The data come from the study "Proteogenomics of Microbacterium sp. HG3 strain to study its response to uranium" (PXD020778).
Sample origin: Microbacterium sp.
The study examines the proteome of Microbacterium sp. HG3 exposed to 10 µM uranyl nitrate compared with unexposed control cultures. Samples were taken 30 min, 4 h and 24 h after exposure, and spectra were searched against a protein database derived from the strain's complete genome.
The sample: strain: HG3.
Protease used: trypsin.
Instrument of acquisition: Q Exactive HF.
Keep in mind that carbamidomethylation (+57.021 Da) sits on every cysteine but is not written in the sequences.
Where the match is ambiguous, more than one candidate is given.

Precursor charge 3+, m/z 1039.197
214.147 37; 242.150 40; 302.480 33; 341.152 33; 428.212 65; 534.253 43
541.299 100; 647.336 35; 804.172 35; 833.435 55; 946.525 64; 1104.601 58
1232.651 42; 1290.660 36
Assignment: GALADIPDPALQASLYETGGASAISVLTEER
Reliability: probable
Modifications: none
Elemental formula: C135H219N35O49
Neutral mass: 3114.569 Da
Peaks accounted for: b6 541.299; b5 428.212; y8 946.525; y10 1104.601; y7 833.435; y4 534.253; y12 1232.651; b3 242.150; y5 647.336